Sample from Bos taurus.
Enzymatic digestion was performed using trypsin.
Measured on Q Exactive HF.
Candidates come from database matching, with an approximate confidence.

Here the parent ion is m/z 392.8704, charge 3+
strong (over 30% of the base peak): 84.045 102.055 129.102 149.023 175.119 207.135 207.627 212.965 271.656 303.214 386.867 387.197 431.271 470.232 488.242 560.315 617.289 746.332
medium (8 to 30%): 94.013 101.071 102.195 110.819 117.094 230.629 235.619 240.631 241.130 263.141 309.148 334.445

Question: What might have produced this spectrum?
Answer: TRETEEQKR (0.99)

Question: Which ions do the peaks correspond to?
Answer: 175.119: y1, 303.214: y2, 431.271: y3, 560.315: y4, 387.197: b3, 488.242: b4, 617.289: b5, 309.148: b5++, 746.332: b6, 207.627: y3-NH3++, 271.656: y4-H2O++, 241.130: b2-NH3, 470.232: b4-H2O, 235.619: b4-H2O++, 386.867: parent-H2O+++, 84.045: imm. E-H2O, 101.071: imm. Q, 102.055: imm. E

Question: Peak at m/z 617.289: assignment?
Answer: At m/z 617.289: b5, corresponding to the first 5 residues (TRETE), charge 1+.

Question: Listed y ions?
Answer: y1, y2, y3 and y4.